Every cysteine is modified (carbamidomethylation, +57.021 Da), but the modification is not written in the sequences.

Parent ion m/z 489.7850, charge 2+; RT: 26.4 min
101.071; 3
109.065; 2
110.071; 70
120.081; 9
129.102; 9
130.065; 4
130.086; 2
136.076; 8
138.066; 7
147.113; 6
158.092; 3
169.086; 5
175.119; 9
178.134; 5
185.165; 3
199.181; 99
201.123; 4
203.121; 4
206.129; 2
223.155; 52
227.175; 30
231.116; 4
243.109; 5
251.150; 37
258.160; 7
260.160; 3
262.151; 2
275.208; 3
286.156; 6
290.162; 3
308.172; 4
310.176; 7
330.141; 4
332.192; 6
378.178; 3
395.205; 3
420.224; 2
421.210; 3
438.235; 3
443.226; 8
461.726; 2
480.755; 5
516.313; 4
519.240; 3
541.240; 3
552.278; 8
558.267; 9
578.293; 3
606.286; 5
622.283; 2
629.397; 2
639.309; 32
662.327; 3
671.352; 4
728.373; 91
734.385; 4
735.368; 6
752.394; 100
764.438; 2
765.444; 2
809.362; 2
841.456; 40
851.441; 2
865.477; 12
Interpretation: LILSNQYK
Reliability: 99%
PTMs: none
Elemental formula: C45H75N11O13
Order taken from the database: none
Ions assigned: 147.11 y(1)+ | 310.18 y(2)+ | 438.24 y(3)+ | 552.28 y(4)+ | 639.31 y(5)+ | 752.39 y(6)+ | 865.48 y(7)+ | 227.18 b(2)+ | 129.10 y(1)-H2O+ | 130.09 y(1)-NH3+ | 420.22 y(3)-H2O+ | 421.21 y(3)-NH3+ | 622.28 y(5)-NH3+ | 734.39 y(6)-H2O+ | 735.37 y(6)-NH3+ | 199.18 a(2)+ | 201.12 int LS | 243.11 int NQ | 330.14 int SNQ | 443.23 int LSNQ | 101.07 immonium Q | 136.08 immonium Y
Apparently also in the isolation window: HLGIYGYR/2 at m/z 489.76, with 175.12 y(1)+ | 251.15 b(2)+ | 308.17 b(3)+ | 395.21 y(3)+ | 558.27 y(4)+ | 671.35 y(5)+ | 728.37 y(6)+ | 841.46 y(7)+

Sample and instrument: Digestion enzyme: trypsin. Note that the data were acquired on Orbitrap Exploris 480 with HCD fragmentation.